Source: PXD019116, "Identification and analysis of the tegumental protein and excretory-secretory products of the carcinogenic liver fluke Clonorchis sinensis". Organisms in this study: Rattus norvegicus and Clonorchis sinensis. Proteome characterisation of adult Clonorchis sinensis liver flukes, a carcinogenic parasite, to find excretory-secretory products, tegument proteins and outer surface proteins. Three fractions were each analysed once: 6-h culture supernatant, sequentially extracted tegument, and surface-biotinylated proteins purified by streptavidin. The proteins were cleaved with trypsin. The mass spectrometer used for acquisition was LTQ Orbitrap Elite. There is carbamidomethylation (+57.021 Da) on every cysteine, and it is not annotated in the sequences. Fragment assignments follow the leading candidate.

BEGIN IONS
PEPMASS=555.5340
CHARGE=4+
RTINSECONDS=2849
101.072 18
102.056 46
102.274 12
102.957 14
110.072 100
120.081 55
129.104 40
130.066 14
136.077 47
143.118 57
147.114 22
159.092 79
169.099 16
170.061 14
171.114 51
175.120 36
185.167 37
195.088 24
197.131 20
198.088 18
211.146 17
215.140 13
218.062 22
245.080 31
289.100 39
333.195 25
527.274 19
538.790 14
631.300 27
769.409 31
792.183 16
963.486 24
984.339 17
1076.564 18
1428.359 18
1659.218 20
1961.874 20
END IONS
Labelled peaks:
immonium E	102.056
immonium H	110.072
y1-H2O	129.104
y1	147.114
immonium W	159.092
b2	218.062
b3	289.100
y2	333.195
y4	527.274
y9++	538.790
y6	769.409
y8	963.486
y9	1076.564
Top candidate: GCAVDEEIVAVLGHELGHWK
ID confidence: 90%
PTMs: only the fixed ones; Theoretical neutral mass: 2218.0841 Da; Intensity explained: 44%; Bond coverage: 8 of 19; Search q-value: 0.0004; Source protein: CAAX prenyl protease 1 (CSKR_103536, A0A8T1MI38); Species: Clonorchis sinensis; Order taken from the database: G1-C2, V4-V11, G13-H14, E15-L16, G17-H18